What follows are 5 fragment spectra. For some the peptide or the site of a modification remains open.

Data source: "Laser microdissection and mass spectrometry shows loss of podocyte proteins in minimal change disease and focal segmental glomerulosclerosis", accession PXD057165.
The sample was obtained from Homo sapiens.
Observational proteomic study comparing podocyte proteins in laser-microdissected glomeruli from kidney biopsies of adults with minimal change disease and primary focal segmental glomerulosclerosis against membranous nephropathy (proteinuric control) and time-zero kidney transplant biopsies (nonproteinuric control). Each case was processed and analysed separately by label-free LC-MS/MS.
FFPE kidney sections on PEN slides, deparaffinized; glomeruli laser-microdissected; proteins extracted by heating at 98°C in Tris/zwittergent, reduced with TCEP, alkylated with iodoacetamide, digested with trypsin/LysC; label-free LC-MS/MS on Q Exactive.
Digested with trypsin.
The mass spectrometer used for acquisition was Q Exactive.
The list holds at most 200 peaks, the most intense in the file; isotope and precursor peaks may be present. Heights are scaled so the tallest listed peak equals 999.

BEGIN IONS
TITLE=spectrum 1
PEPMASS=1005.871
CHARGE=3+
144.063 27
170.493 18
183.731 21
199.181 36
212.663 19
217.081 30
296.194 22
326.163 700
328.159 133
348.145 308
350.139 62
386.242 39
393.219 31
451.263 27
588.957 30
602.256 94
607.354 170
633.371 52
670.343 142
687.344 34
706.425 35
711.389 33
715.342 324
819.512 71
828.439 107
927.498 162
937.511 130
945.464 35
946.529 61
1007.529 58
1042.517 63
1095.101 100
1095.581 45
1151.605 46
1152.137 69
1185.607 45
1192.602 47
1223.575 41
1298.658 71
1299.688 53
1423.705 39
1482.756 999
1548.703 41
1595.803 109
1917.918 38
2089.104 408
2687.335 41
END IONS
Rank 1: LLSHC[Trioxidation]LLVTLAAHLPAEFTPAVHASLDK (0.40)
What each peak is:
ion	m/z
a2	199.18
b3-H2O	296.19
b4	451.26
b5	602.26
y6	670.34
a6	687.34
b6	715.34
b7	828.44
b8	927.50
y9	937.51
y11	1185.61
y14	1482.76
y20	2089.10

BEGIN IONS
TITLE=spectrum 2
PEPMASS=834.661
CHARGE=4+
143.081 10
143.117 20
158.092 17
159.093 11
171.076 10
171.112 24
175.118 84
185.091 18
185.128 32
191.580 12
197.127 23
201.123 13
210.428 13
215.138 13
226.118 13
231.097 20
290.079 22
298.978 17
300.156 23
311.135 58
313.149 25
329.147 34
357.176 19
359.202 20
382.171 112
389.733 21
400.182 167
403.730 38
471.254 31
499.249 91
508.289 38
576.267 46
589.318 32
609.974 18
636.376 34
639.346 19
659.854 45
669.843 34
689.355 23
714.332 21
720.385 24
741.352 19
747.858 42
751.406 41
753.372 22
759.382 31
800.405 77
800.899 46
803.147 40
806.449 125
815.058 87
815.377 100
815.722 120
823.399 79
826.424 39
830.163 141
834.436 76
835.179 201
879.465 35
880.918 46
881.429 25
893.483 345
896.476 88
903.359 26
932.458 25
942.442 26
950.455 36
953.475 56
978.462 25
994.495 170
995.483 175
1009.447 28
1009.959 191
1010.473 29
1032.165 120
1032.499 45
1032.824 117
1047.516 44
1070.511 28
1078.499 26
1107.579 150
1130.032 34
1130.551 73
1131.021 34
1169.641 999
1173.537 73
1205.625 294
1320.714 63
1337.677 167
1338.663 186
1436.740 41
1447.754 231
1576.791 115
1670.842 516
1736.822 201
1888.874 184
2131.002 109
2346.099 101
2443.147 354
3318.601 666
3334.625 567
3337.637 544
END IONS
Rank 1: GAIDAK[Methyl]VHSPSGALEEC[Carbamidomethyl]YVTEIDQDKYAVR (0.80)
What each peak is:
ion	m/z
y1-NH3	158.09
y1	175.12
AID internal	300.16
PSGA internal	313.15
SPSG internal	329.15
b4	357.18
b8^2	403.73
y4	508.29
y5	636.38
b14^2	659.85
y6	751.41
y13^2	800.41
b8	806.45
y21^3	815.06
prec-H2O^4	830.16
y7	879.47
b9	893.48
b18^2	950.46
y8	994.50
y16^2	1009.45
y27^3	1032.17
y27^3+i	1032.50
y9	1107.58
y19^2	1130.03
y20^2	1173.54
b13	1205.63
y11	1337.68
y12	1436.74
b15	1447.75
b16	1576.79
b17	1736.82
y15	1888.87
y17	2131.00
y20	2346.10
y21	2443.15

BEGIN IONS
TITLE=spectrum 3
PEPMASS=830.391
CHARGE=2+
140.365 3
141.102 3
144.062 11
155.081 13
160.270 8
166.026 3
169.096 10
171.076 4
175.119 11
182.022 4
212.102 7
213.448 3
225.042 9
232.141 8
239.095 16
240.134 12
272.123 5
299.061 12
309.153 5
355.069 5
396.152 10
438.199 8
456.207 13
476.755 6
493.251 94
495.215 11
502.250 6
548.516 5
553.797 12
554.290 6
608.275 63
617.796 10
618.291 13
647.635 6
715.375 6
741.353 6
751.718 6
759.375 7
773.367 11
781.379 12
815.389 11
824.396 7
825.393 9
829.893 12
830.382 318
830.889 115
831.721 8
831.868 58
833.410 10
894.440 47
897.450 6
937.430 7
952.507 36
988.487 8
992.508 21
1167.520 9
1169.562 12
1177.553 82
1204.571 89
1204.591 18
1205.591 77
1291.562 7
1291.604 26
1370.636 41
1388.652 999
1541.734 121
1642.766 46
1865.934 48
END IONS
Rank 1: DGVPGGPGETGKN[Deamidated]GGFGR (0.90)
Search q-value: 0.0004
Protein: Collagen alpha-3(VI) chain (COL6A3, P12111)
Stretches of unproven order: D1-V3, P7-E9, T10-K12, G14-F16
What each peak is:
ion	m/z
PG internal	155.08
y1	175.12
PGG internal	212.10
y2	232.14
b3	272.12
PGGP internal	309.15
y5	493.25
PGGPGE internal	495.22
y6	608.28
y13^2	617.80
y9	894.44
b13	1167.52
y12	1177.55
y14	1291.60
y15-H2O	1370.64
y15	1388.65

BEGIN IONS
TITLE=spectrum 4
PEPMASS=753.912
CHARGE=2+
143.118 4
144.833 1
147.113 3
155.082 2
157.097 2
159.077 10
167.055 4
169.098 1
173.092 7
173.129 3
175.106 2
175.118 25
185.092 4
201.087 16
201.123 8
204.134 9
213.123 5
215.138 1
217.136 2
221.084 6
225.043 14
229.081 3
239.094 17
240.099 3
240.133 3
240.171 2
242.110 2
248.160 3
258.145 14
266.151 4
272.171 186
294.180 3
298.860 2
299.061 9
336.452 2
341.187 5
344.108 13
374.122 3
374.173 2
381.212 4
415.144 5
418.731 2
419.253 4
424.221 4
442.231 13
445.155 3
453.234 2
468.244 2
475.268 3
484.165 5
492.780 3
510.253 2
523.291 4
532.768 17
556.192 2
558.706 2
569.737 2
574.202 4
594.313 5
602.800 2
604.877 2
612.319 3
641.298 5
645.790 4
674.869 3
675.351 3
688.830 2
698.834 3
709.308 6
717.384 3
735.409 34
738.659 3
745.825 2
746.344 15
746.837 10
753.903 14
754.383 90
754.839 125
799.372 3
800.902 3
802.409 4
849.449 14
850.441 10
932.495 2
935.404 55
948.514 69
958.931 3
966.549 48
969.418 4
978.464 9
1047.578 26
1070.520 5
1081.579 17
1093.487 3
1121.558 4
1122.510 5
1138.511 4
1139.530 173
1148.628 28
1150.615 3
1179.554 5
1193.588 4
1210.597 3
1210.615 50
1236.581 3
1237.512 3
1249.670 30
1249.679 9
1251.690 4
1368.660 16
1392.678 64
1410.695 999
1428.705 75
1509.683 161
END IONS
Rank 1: SAVTTVVNPK[Methyl]YEGK (0.30) or SAVTTVVNPKYE[Methyl]GK (0.10)
What each peak is for the leading candidate:
ion	m/z
y1	147.11
b2	159.08
y2	204.13
b3-H2O	240.13
b3	258.15
b4-H2O	341.19
b5-H2O	442.23
y12^2	674.87
y6-H2O	717.38
y6	735.41
y7	849.45
y8	948.51
y9	1047.58
y10	1148.63
y11	1249.67

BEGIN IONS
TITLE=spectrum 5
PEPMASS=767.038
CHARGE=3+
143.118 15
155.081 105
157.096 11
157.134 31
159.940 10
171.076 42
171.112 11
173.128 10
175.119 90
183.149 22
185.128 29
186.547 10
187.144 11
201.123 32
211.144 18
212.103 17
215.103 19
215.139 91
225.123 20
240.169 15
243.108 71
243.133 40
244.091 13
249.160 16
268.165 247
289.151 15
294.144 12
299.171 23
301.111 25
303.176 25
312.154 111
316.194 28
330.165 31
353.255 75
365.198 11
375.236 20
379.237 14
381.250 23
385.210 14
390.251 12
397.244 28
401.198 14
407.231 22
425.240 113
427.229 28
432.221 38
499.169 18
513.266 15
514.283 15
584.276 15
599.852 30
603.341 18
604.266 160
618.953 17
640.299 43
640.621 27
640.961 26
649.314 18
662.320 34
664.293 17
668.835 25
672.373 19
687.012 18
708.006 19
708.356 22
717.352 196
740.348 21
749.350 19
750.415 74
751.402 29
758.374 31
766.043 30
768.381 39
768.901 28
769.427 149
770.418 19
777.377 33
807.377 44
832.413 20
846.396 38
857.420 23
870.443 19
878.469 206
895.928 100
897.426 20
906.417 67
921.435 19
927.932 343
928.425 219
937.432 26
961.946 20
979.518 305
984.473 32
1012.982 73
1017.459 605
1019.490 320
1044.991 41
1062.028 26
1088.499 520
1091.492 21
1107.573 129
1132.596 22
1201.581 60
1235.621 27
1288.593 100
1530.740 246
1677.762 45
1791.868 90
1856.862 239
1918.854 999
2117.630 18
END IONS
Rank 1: no reliable match